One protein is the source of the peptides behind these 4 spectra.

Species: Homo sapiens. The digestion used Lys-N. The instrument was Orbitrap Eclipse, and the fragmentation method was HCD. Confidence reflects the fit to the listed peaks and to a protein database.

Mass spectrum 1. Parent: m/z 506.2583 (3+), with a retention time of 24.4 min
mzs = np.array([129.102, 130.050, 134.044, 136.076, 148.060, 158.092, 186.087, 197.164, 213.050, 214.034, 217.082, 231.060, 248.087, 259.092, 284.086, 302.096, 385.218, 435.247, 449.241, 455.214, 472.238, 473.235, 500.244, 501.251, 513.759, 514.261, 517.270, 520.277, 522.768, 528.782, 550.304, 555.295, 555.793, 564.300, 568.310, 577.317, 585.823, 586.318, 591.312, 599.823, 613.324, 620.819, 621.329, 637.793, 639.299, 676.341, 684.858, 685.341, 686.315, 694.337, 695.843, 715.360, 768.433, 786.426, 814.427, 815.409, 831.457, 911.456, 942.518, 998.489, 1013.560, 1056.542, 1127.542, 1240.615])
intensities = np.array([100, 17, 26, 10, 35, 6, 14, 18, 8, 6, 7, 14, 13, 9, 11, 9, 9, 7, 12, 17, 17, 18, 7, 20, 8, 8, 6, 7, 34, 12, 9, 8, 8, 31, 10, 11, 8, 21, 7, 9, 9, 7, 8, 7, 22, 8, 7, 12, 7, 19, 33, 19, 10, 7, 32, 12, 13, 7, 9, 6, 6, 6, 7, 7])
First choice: KSQELEVKNAAAND
Conf.: 99%
Competing matches: n/a
Matched peaks:
134.044 y1+
248.087 y2+
522.768 y10++
473.235 b4+
586.318 b5+
715.360 b6+
814.427 b7+
942.518 b8+
528.782 b9++
564.300 b10++
599.823 b11++
231.060 y2-NH3+
302.096 y3-NH3+
513.759 y10-H2O++
568.310 b5-H2O+
520.277 b9-NH3++
555.295 b10-H2O++
555.793 b10-NH3++
591.312 b11-NH3++
385.218 internal KNAA
514.261 y10-H2O++ M+1

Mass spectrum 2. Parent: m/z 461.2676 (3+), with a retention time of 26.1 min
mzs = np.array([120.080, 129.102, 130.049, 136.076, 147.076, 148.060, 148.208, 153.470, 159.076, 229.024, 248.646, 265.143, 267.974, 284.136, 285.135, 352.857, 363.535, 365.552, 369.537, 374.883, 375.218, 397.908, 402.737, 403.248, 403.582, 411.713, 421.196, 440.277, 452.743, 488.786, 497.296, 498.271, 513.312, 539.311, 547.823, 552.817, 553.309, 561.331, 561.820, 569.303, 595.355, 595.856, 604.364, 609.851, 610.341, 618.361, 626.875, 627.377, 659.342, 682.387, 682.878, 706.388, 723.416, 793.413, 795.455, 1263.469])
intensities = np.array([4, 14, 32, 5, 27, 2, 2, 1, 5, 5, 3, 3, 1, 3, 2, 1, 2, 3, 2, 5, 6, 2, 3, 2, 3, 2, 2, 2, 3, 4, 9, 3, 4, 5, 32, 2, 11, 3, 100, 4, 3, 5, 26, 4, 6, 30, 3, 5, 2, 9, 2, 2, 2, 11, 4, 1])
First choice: KRVEPLRNELQ
Conf.: 99%
Competing matches: n/a
Matched peaks:
147.076 y1+
659.342 y5+
513.312 b4+
440.277 b7++
497.296 b8++
561.820 b9++
618.361 b10++
130.049 y1-NH3+
248.646 b4-NH3++
488.786 b8-NH3++
552.817 b9-H2O++
553.309 b9-NH3++
609.851 b10-NH3++

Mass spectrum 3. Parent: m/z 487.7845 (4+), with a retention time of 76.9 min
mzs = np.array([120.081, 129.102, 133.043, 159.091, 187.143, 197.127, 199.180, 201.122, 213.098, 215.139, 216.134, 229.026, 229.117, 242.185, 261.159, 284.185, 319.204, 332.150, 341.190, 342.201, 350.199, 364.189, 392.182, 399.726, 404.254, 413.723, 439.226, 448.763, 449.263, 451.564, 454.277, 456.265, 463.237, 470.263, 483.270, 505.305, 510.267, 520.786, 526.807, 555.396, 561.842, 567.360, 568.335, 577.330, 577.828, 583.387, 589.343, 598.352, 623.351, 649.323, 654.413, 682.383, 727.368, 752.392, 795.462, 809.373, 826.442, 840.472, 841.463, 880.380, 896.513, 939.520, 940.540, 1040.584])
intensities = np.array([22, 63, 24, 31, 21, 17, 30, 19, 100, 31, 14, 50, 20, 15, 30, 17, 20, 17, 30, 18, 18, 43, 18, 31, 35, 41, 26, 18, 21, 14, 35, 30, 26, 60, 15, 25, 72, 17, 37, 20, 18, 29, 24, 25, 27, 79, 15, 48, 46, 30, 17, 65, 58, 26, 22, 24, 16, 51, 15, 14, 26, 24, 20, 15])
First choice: KRESPEVLLTLDILKHG
Conf.: 99%
Competing matches: n/a
Matched peaks:
213.098 y2+
341.190 y3+
454.277 y4+
567.360 y5+
284.185 y5++
682.383 y6+
795.462 y7+
896.513 y8+
448.763 y8++
505.305 y9++
561.842 y10++
727.368 b6+
364.189 b6++
826.442 b7+
413.723 b7++
939.520 b8+
470.263 b8++
526.807 b9++
577.330 b10++
483.270 b4-H2O+
568.335 b10-H2O++
342.201 internal EVL
577.828 b10++ M+1

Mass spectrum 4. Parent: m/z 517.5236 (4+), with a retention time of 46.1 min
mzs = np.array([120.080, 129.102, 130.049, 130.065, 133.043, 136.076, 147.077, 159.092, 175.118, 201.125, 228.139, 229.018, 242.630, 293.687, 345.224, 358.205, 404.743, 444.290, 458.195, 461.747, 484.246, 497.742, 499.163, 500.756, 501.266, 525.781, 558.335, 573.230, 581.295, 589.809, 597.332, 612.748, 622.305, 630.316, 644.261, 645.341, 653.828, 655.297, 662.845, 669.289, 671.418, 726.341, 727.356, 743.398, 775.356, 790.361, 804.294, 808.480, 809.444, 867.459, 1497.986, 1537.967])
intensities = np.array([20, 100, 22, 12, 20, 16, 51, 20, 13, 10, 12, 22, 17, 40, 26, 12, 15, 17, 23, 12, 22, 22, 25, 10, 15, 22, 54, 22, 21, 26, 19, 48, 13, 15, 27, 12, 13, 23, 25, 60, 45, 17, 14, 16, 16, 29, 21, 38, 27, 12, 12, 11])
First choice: KRSELEEQQMHLNVGLR
Conf.: 99%
Competing matches: n/a
Matched peaks:
175.118 y1+
345.224 y3+
444.290 y4+
558.335 y5+
671.418 y6+
808.480 y7+
404.743 y7++
662.845 y11++
727.356 y12++
743.398 b6+
500.756 b8++
630.316 b10++
461.747 y8-NH3++
525.781 y9-NH3++
589.809 y10-NH3++
653.828 y11-H2O++
484.246 b4-NH3+
242.630 b4-NH3++
597.332 b5-NH3+

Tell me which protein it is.
Cytoplasmic dynein 1 heavy chain 1 (DYNC1H1, Q14204).